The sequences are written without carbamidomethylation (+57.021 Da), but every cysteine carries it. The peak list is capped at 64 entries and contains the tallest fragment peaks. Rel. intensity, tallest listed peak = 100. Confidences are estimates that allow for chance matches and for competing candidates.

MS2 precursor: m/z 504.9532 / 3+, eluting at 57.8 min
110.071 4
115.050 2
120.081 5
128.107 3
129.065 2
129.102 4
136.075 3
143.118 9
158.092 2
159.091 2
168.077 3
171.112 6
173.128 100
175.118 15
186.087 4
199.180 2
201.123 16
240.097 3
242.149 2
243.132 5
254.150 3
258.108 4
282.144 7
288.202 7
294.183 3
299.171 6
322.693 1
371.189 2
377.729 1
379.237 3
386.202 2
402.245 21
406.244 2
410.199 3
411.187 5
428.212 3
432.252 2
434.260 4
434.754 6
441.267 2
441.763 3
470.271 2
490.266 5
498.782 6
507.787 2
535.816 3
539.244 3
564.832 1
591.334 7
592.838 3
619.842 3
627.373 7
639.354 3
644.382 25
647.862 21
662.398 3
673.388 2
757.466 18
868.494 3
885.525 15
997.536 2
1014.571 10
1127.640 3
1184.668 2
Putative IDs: {"SLQGLEQLK(gg)NLR": "very high, 99%"}
Modifications: a diglycine remnant of ubiquitin on K9
Mass error: -2.8 ppm
Matched intensity: 76%
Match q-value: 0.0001
Protein match: Serine/threonine-protein kinase 11-interacting protein (Stk11ip, Q3TAA7)
Residues: 246-257
Protein's organism: Mus musculus
Measured neutral mass: 1511.838 Da
Order not fixed by the main ion series: S1-L2
Matched peaks:
| m/z | ion |
|---|---|
| 143.118 | int(GL-CO) |
| 158.092 | y1-NH3 |
| 171.112 | int(GL) |
| 173.128 | a2 |
| 175.118 | y1 |
| 186.087 | int(QG) |
| 201.123 | b2 |
| 240.097 | int(EQ-H2O) |
| 242.149 | int(LQ) |
| 243.132 | int(LE) |
| 258.108 | int(EQ) |
| 288.202 | y2 |
| 299.171 | int(LQG) |
| 322.693 | y4^2 |
| 371.189 | int(LEQ) |
| 379.237 | y5^2 |
| 386.202 | b4 |
| 402.245 | y3 |
| 428.212 | int(QGLE) |
| 434.754 | y6-NH3^2 |
| 470.271 | int(LK(gg)N) |
| 498.782 | y7-H2O^2 |
| 507.787 | y7^2 |
| 592.838 | y9^2 |
| 644.382 | y4 |
| 647.862 | y10-H2O^2 |
| 757.466 | y5 |
| 868.494 | y6-NH3 |
| 885.525 | y6 |
| 997.536 | y7-NH3 |
| 1014.571 | y7 |
| 1127.640 | y8 |
| 1184.668 | y9 |

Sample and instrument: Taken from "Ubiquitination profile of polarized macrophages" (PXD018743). The biological source of the sample is Mus musculus. Conditions of this sample: material: macrophages; treatment: interleukin-4; extract: K-ε-GG ubiquitin remnant peptide enrichment. Enzyme used for proteolysis: trypsin. For these measurements the instrument was Q Exactive and fragmentation was done by HCD.